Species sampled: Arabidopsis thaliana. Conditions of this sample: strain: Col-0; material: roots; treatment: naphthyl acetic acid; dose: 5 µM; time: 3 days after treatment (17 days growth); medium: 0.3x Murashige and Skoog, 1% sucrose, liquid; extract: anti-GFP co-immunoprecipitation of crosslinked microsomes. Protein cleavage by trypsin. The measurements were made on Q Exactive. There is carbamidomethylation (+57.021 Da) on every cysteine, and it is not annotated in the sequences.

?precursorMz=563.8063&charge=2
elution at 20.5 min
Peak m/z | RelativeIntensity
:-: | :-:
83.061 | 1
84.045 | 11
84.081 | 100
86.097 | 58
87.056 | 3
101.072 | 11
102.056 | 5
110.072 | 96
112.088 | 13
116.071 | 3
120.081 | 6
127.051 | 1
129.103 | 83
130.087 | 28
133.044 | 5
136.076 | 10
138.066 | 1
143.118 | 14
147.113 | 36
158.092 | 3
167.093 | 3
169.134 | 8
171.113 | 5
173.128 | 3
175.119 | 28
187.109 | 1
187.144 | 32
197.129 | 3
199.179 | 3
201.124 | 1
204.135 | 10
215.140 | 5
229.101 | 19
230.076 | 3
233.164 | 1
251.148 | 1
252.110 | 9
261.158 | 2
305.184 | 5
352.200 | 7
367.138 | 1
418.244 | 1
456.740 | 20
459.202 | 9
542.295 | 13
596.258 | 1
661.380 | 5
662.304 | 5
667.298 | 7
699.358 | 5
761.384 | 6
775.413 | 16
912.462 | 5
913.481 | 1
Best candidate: TLHIGHASYK
Confidence: probable, 90%
Cleavages seen: 3 of 9 | Protein's organism: Arabidopsis thaliana | Measured neutral mass: 1125.598 Da
Assigned peaks: 84.08 imm(K-NH3) | 86.10 imm(L/I) | 110.07 imm(H) | 129.10 y1-H2O | 130.09 y1-NH3 | 136.08 imm(Y) | 143.12 internal IG-CO | 147.11 y1 | 171.11 internal IG | 187.14 a2 | 197.13 b2-H2O | 215.14 b2 | 352.20 b3 | 456.74 y8 2+ | 459.20 internal HASY | 775.41 y7